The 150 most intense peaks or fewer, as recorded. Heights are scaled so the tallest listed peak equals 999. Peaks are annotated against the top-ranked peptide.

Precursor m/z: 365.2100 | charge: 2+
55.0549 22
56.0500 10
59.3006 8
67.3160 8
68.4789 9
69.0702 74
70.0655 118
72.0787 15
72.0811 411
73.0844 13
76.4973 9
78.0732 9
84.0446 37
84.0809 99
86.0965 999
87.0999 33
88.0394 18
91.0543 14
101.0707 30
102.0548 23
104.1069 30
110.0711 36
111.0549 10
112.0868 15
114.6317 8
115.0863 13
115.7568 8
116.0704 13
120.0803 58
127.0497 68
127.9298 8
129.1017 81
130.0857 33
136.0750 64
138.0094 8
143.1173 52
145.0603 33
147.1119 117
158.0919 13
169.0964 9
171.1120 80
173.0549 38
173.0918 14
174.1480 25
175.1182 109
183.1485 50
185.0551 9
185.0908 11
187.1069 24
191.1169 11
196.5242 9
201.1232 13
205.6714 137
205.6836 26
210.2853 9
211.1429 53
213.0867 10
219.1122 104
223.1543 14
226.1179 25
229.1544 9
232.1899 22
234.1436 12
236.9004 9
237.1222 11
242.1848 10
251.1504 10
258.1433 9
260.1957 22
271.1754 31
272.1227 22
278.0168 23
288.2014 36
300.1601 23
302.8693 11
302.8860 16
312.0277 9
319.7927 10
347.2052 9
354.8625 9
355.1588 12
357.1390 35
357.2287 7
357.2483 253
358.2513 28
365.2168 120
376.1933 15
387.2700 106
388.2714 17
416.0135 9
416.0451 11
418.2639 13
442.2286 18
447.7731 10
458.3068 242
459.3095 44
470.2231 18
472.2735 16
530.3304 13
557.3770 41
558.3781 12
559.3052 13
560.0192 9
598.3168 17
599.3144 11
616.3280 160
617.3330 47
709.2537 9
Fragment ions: y1 147.1119, y2 260.1957, y3 357.2483, y4 472.2735, y5 559.3052, y6 616.3280, b2 171.1120, b3 258.1433, b5 470.2231, y1-H2O 129.1017, y1-NH3 130.0857, y2-H2O 242.1848, y6-H2O 598.3168, b4-H2O 355.1588, a2 143.1173, a5 442.2286, GS-H2O internal 127.0497, GS internal 145.0603, PL-CO internal 183.1485, DP-CO internal 185.0908, PL internal 211.1429, DP internal 213.0867, GSDP internal 357.1390, immonium P 70.0655, immonium K-NH3 84.0809, immonium L/I 86.0965, immonium D 88.0394, immonium L/I isotope 87.0999, y3 isotope 358.2513, y6-H2O isotope 599.3144, y6 isotope 617.3330
Interpretation: IGSDPLK
ID confidence: 0.99
Chemical formula: C32H56N8O11; Theoretical neutral mass: 728.4069 Da; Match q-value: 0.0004; Protein: Triadin (Trdn, E9Q9K5); Organism: Mus musculus; Residues whose order the peaks leave open: none

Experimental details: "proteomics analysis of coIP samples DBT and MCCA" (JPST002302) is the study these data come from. Sample from Mus musculus. Sample conditions: treatment: anti-DBT antibody pull-down. Peptides were produced with trypsin as the protease. The measurements used Q Exactive as the mass spectrometer and HCD for fragmentation.